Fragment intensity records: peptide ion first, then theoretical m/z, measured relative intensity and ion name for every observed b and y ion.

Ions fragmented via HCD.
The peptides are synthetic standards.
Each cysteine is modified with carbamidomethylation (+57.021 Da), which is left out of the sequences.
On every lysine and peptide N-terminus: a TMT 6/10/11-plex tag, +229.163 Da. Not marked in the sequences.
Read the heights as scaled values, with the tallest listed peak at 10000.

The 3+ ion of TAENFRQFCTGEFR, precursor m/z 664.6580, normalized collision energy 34
175.119, 4299 [y1]; 322.187, 10000 [y2]; 331.218, 1000 [b1]; 385.169, 300 [y6 2+]
402.255, 1200 [b2]; 474.759, 1899 [b6 2+]; 508.251, 1100 [y4]; 531.298, 2500 [b3]
538.788, 500 [b7 2+]; 609.299, 1300 [y5]; 612.322, 700 [b8 2+]; 645.341, 3401 [b4]
674.317, 500 [y10 2+]; 692.337, 700 [b9 2+]; 731.338, 1500 [y11 2+]; 742.861, 500 [b10 2+]
769.330, 1600 [y6]; 771.372, 1700 [b11 2+]; 792.409, 900 [b5]; 831.378, 800 [y13 2+]
835.893, 6602 [b12 2+]; 909.428, 1300 [b13 2+]; 916.398, 1300 [y7]; 1044.457, 1200 [y8]

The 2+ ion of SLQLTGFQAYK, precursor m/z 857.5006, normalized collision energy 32
317.202, 4800 [b1]; 376.276, 6299 [y1]; 430.286, 5098 [b2]; 539.339, 4700 [y2]
558.345, 10000 [b3]; 610.376, 4399 [y3]; 671.429, 6201 [b4]; 738.435, 3201 [y4]
772.477, 4299 [b5]; 829.498, 2700 [b6]; 885.503, 2000 [y5]; 942.525, 6299 [y6]
976.567, 2800 [b7]; 1043.572, 7300 [y7]; 1104.625, 3201 [b8]; 1156.656, 4299 [y8]
1175.662, 2800 [b9]; 1284.715, 2800 [y9]; 1338.725, 2200 [b10]; 1397.799, 1600 [y10]

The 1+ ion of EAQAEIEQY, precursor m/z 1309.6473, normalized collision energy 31
310.140, 100 [y2]; 359.213, 1600 [b1]; 430.250, 1600 [b2]; 558.308, 3899 [b3]
629.346, 3000 [b4]; 758.388, 10000 [b5]; 871.472, 4299 [b6]; 1000.515, 4500 [b7]
1128.573, 2100 [b8]

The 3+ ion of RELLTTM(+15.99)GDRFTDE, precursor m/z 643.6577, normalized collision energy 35
148.060, 6313 [y1]; 193.639, 2632 [b1 2+]; 258.161, 10000 [b2 2+]; 263.087, 8945 [y2]
314.703, 6313 [b3 2+]; 364.135, 1578 [y3]; 371.245, 7368 [b4 2+]; 386.271, 1578 [b1]
421.768, 7368 [b5 2+]; 472.292, 4736 [b6 2+]; 515.314, 1053 [b2]; 545.810, 1578 [b7 2+]
574.321, 8423 [b8 2+]; 628.398, 2106 [b3]; 631.834, 3684 [b9 2+]; 667.305, 6313 [y5]
741.482, 2106 [b4]; 782.332, 1053 [y6]; 839.353, 7896 [y7]; 842.530, 1053 [b5]
986.388, 1578 [y8]; 1087.436, 1053 [y9]

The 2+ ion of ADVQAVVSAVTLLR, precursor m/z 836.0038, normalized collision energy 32
175.119, 3899 [y1]; 288.203, 500 [y2]; 301.207, 2700 [b1]; 401.287, 400 [y3]
416.234, 10000 [b2]; 502.335, 700 [y4]; 515.303, 3301 [b3]; 601.403, 300 [y5]
643.361, 3701 [b4]; 672.440, 600 [y6]; 714.398, 3501 [b5]; 759.472, 2000 [y7]
813.467, 3799 [b6]; 858.541, 2800 [y8]; 912.535, 2800 [b7]; 957.609, 2700 [y9]
999.567, 800 [b8]; 1028.646, 3401 [y10]; 1070.604, 800 [b9]; 1156.705, 3701 [y11]
1169.673, 1300 [b10]; 1255.773, 5400 [y12]; 1370.800, 2300 [y13]; 1383.804, 300 [b12]
1496.889, 700 [b13]

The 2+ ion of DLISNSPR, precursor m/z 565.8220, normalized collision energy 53
175.119, 2400 [y1]; 272.172, 1801 [y2]; 345.197, 10000 [b1]; 359.204, 400 [y3]
458.281, 5601 [b2]; 473.247, 200 [y4]; 560.279, 300 [y5]; 571.365, 1600 [b3]
658.397, 700 [b4]; 673.363, 100 [y6]; 772.440, 200 [b5]; 786.447, 400 [y7]